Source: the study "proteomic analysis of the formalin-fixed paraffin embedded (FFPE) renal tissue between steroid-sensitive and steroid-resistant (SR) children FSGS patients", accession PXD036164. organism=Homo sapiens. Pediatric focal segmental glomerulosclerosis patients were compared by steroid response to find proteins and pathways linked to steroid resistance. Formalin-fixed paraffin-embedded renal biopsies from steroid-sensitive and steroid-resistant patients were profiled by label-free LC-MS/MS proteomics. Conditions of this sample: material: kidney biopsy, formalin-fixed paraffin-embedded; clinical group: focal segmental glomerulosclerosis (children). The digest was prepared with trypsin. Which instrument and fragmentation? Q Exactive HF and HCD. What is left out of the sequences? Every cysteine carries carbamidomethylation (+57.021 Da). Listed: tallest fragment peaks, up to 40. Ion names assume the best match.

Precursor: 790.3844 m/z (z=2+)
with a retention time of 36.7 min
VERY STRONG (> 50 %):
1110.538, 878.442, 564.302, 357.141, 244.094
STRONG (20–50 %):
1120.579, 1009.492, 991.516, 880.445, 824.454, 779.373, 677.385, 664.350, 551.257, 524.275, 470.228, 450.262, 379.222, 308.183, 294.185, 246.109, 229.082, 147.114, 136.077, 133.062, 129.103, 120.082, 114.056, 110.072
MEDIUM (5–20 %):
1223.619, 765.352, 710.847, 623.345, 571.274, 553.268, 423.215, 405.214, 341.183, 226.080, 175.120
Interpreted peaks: {"147.114": "y1 +K", "294.185": "y2 +F", "524.275": "y4 +TE", "623.345": "y5 +V", "880.445": "y7 +EQ", "1009.492": "y8 +E", "1110.538": "y9 +T", "1223.619": "y10 +L", "114.056": "b1 +(ac)-A", "229.082": "b2 +D", "357.141": "b3 +Q", "470.228": "b4 +L", "571.274": "b5 +T", "129.103": "y1-H2O", "405.214": "y3-H2O", "553.268": "b5-H2O", "120.082": "Imm-F"}
Sequences that fit:
1. (ac)-ADQLTEEQVTEFK	0.99
Modifications: acetylation on the N-terminus
Elemental formula: C68H106N16O27
Monoisotopic mass: 1578.7413 Da
Precursor error: +8.2 ppm
Explained intensity: 41%
Backbone bonds with an ion: 10 of 12
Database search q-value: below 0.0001
Protein match: Calmodulin-like protein 3 (CALML3, P27482)
Residues: 2-14
Species: Homo sapiens
Residues whose order the peaks leave open: E7-Q8, T10-E11